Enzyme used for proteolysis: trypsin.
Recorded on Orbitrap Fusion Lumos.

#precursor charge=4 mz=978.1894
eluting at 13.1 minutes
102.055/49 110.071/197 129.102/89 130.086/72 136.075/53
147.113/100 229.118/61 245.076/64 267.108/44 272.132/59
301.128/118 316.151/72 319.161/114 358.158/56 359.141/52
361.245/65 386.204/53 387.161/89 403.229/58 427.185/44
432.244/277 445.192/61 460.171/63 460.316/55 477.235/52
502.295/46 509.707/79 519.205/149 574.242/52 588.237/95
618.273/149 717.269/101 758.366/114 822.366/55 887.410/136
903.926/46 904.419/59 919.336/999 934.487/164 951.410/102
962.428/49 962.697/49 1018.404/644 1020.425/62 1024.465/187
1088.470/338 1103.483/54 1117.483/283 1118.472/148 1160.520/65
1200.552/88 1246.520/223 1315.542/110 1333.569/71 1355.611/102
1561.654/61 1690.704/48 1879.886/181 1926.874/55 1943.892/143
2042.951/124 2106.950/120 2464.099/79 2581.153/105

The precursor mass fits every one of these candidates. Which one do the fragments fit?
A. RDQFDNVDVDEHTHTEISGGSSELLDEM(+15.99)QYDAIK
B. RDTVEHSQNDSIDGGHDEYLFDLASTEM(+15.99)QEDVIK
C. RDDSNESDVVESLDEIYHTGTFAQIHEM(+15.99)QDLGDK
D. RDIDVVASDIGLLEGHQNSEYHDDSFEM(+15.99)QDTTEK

The answer is C.

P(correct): 99%
Explained peaks:
y1	147.113
y3	319.161
y4	432.244
y7	822.366
y8	951.410
y9	1088.470
y16++	903.926
y17	1943.892
y18	2106.950
y21	2464.099
b2	272.132
b3	387.161
b5	588.237
b6	717.269
b6++	359.141
b8	919.336
b8++	460.171
b9	1018.404
b9++	509.707
b10	1117.483
b11	1246.520
b14	1561.654
b15	1690.704
b23	2581.153
y1-H2O	129.102
y1-NH3	130.086
y7-CH4SO	758.366
y8-CH4SO	887.410
y9-CH4SO	1024.465
y17-CH4SO	1879.886
y17-NH3	1926.874
y18-CH4SO	2042.951
b12-H2O	1315.542
VE internal	229.118
DE internal	245.076
HE internal	267.108
YH internal	301.128
VES internal	316.151
LDE internal	358.158
ESLD internal	445.192
imm(E)	102.055
imm(H)	110.071
imm(Y)	136.075